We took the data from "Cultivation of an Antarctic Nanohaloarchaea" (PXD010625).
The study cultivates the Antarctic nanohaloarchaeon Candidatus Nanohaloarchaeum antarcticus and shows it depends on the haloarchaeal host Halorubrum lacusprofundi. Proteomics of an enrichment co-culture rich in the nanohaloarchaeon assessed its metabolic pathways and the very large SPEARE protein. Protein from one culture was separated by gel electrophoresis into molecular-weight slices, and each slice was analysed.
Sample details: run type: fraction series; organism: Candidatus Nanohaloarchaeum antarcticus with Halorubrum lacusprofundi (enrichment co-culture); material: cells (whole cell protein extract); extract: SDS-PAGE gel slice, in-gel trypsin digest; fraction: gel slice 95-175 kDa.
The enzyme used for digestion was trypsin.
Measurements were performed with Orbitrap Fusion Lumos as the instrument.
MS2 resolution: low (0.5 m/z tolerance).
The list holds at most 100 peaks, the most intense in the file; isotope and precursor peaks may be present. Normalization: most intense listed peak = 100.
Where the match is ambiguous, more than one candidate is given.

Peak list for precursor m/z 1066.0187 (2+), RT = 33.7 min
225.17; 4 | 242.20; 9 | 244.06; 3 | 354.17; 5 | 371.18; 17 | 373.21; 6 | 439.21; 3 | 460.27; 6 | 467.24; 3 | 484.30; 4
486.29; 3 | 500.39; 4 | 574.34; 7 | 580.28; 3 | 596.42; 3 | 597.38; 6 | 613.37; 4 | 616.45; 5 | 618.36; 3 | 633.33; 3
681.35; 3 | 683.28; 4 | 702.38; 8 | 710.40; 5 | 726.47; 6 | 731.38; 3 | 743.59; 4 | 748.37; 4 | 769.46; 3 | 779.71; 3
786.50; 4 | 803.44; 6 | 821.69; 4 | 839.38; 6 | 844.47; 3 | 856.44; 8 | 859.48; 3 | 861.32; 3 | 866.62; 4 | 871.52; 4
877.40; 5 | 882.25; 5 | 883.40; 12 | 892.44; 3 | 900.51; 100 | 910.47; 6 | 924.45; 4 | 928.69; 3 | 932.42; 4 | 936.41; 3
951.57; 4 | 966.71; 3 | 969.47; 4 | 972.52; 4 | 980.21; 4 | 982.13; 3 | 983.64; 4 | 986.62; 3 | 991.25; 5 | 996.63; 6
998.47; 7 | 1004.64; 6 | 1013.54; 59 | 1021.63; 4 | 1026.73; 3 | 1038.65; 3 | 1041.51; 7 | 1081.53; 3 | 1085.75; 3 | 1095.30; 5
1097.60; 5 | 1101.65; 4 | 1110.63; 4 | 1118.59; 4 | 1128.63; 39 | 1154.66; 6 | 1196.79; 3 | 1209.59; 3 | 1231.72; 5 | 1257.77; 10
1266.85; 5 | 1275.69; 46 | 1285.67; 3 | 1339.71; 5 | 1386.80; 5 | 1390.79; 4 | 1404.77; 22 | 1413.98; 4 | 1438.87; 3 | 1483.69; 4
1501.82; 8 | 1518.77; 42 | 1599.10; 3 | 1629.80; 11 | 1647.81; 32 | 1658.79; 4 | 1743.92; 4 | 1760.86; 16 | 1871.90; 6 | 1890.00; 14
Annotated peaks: 225.17 = b2-NH3, 242.20 = b2, 354.17 = b3-NH3, 371.18 = b3, 373.21 = y3, 460.27 = y4, 467.24 = b4-NH3, 484.30 = b4, 574.34 = y5, 596.42 = b5-NH3, 613.37 = b5, 702.38 = y6, 710.40 = b6-NH3, 786.50 = y7-NH3, 803.44 = y7, 839.38 = b7-NH3, 856.44 = b7, 883.40 = y8-NH3, 900.51 = y8, 986.62 = b8-NH3, 996.63 = y9-NH3, 1013.54 = y9, 1110.63 = y10-H2O, 1118.59 = b9, 1128.63 = y10, 1231.72 = b10, 1257.77 = y11-H2O, 1275.69 = y11, 1386.80 = y12-H2O, 1404.77 = y12, 1501.82 = y13-NH3, 1518.77 = y13, 1629.80 = y14-H2O, 1647.81 = y14, 1743.92 = y15-NH3, 1760.86 = y15, 1871.90 = y16-H2O, 1890.00 = y16
Assignment: LQELENEFDLPTQNSPTR, 0.99
PTMs: none
Chemical formula: C91H143N25O34
Calculated mass: 2130.0229 Da
Mass error: -0.0 ppm
Share of listed intensity explained: 69%
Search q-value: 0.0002
Measured neutral mass: 2130.023 Da
Order taken from the database: L1-Q2, P16-R18